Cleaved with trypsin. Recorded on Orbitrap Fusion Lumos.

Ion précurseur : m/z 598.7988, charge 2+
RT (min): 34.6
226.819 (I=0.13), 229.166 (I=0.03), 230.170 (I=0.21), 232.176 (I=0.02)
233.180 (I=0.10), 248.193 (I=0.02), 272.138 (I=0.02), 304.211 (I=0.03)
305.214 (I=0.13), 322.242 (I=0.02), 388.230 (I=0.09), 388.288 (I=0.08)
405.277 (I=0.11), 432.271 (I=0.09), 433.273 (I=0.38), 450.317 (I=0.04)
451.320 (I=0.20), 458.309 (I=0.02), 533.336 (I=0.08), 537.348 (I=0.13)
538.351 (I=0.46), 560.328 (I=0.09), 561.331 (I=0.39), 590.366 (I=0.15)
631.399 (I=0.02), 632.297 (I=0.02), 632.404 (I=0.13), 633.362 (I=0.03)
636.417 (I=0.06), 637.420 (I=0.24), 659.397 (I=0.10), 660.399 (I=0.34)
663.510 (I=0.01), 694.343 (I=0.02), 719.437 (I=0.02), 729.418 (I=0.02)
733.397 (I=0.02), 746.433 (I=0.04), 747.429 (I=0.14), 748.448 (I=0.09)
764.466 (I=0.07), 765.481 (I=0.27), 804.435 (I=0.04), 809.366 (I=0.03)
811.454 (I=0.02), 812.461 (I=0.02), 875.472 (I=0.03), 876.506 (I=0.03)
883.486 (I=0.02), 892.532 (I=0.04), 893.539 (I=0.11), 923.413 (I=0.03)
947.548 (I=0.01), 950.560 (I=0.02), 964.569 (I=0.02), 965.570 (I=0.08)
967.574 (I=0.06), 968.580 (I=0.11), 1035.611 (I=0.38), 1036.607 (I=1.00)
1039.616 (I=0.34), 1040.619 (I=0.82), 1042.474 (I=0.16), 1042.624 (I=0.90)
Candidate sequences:
1. [+304.2071]-MEEDNVR (0.90)
Monoisotopic mass: 1195.5828 Da
Precursor mass error: +0.2 ppm
Cleavages seen: 4 of 6
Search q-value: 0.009
Neutral mass: 1195.583 Da
Order not shown by the fragments: M1-E2, V6-R7
Identified fragments: 388.230 = y3 +NVR, 632.297 = y5 +ED, 694.343 = b3 +[+304.2071]-MEE, 809.366 = b4 +D, 923.413 = b5 +N, 305.214 = tag ion